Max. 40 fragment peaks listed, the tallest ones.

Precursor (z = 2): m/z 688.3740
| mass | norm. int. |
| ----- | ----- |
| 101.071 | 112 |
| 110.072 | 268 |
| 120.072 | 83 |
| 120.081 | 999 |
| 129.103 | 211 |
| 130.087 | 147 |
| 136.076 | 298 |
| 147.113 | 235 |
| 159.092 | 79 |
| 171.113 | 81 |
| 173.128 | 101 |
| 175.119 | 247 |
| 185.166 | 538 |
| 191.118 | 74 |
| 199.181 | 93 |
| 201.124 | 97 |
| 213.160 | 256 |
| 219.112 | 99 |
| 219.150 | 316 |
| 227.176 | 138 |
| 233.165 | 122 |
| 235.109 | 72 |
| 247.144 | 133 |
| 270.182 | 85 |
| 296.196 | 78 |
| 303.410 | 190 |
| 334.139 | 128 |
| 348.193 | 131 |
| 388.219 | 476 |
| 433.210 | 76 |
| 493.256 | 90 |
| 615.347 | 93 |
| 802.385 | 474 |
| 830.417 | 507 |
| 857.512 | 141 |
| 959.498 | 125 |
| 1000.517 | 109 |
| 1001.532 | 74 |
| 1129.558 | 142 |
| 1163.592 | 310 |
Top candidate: VLGFCQLNLPSGK
Match confidence: 99%
Also possible: none
Modifications: none
Calculated mass: 1374.7330 Da
Bonds covered: 6 of 12
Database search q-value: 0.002
Protein match: Sodium/potassium-transporting ATPase subunit alpha-2 (ATP1A2, P50993)
Fragment annotation: 101.071 Q immonium, 120.081 F immonium, 129.103 y1-18, 130.087 y1-17, 147.113 y1, 171.113 internal LG, 185.166 a2, 213.160 b2, 270.182 b3, 388.219 y4, 615.347 y6, 959.498 y9, 1163.592 y11

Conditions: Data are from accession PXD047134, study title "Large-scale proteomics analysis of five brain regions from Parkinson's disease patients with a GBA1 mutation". This one is from Homo sapiens. Experimental condition: material: brain tissue; clinical group: idiopathic Parkinson's disease. Proteolysis: trypsin. Data were collected with HCD fragmentation on Q Exactive HF.